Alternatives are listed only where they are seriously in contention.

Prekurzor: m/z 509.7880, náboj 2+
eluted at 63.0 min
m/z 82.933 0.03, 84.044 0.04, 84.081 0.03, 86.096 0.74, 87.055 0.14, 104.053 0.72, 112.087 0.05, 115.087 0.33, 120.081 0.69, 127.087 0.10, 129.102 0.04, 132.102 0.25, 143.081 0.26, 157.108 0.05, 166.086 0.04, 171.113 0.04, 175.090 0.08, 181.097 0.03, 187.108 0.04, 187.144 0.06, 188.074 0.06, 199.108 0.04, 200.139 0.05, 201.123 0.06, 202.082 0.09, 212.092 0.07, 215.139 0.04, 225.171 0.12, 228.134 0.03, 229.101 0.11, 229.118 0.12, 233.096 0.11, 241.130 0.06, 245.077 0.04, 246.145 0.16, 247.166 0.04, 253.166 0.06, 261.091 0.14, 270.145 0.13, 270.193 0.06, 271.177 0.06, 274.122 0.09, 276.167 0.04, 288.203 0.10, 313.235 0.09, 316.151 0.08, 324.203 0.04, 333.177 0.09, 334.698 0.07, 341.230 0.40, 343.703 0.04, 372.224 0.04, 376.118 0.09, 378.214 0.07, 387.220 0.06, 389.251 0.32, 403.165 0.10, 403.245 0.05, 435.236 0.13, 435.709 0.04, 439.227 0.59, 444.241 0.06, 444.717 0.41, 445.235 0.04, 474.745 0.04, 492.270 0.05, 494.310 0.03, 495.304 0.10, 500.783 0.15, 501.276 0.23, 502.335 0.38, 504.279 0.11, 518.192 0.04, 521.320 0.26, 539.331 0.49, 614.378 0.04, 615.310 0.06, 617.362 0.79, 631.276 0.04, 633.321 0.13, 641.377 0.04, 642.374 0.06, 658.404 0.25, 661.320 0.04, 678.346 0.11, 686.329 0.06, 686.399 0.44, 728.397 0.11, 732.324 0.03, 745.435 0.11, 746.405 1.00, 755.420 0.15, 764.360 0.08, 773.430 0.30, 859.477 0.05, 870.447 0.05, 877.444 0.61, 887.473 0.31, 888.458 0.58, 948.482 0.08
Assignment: RLAPTFSNL - 0.99
Formula: C46H75N13O13
Calculated monoisotopic mass: 1017.5607 Da
Precursor mass error: +0.7 ppm
Intensity explained: 41%
Backbone bonds with an ion: 6 of 8
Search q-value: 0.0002
Observed mass: 1017.561 Da
Order not shown by the fragments: R1-L2, P4-T5
Fragment annotation:
- 86.096: imm L/I
- 87.055: imm N
- 112.087: imm R-17
- 120.081: imm F
- 132.102: y1
- 228.134: y2-18
- 229.118: y2-17
- 246.145: y2
- 253.166: b2-17
- 270.145: internal-APT
- 270.193: b2
- 313.235: a3
- 316.151: y3-17
- 324.203: b3-17
- 333.177: y3
- 334.698: b6-18^2+
- 341.230: b3
- 343.703: b6^2+
- 378.214: b7-18^2+
- 387.220: b7^2+
- 435.236: b8-18^2+
- 444.241: b8^2+
- 500.783: parent-18^2+
- 501.276: parent-17^2+
- 521.320: b5-18
- 539.331: b5
- 658.404: a6
- 661.320: y6-17
- 678.346: y6
- 686.399: b6
- 745.435: a7
- 755.420: b7-18
- 773.430: b7
- 859.477: a8
- 870.447: b8-17
- 887.473: b8
Probably co-isolated: AAMEDLTRL/2 at m/z 510.26, with b2 143.081, b3 274.122, y2 288.203, y3 389.251, b4 403.165, y4 502.335, b5 518.192, y5 617.362, b6 631.276, b7 732.324, y6 746.405, y7 877.444, y8 948.482

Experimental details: The sample material stems from Homo sapiens. Sample conditions: run type: fraction series; strain: SK-N-MC expressing HLA-A*02:01; material: cells; health: Ewing sarcoma; treatment: interferon gamma; dose: 100 IU/mL; time: 24 h; extract: HLA class I peptides (bb7.2 immunoprecipitation); fraction: 1. Digestion enzyme: none used. Measured on Orbitrap Fusion (HCD).